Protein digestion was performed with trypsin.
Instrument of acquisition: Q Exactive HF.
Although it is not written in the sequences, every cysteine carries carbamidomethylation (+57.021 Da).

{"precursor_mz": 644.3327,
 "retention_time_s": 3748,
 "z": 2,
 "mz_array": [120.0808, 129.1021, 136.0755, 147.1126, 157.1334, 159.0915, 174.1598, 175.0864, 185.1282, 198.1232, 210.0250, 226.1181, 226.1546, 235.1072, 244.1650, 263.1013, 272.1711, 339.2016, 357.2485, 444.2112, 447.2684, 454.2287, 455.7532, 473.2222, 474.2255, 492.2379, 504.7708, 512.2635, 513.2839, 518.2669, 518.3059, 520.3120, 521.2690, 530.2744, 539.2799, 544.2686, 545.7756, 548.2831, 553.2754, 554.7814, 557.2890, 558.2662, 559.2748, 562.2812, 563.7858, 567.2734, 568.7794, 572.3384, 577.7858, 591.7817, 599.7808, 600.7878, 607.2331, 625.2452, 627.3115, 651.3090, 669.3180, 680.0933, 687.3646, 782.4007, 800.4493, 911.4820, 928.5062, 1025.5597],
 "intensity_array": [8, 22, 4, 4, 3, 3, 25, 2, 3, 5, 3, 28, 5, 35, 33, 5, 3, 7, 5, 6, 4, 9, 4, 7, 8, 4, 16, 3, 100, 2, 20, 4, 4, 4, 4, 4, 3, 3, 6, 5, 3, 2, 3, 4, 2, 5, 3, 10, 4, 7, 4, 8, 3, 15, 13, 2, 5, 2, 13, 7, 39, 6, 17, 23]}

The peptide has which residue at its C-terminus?
Lysine, symbol K.

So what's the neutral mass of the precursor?
1286.651 Da, which is the difference m/z − 1.00728 multiplied by 2.

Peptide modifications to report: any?
No, none.

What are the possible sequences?
1) DFPQLDSQLPK, firm, 99%

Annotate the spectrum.
147.1126 [y1], 244.1650 [y2], 357.2485 [y3], 572.3384 [y5], 687.3646 [y6], 800.4493 [y7], 928.5062 [y8], 1025.5597 [y9], 513.2839 [y9 2+], 263.1013 [b2], 129.1021 [y1-H2O], 226.1546 [y2-H2O], 911.4820 [y8-NH3], 455.7532 [y8-H2O 2+], 504.7708 [y9-NH3 2+], 235.1072 [a2], 198.1232 [internal PQ-CO], 226.1181 [internal PQ], 339.2016 [internal PQL], 444.2112 [internal QLDS], 454.2287 [internal PQLD], 669.3180 [internal PQLDSQ], 120.0808 [imm(F)]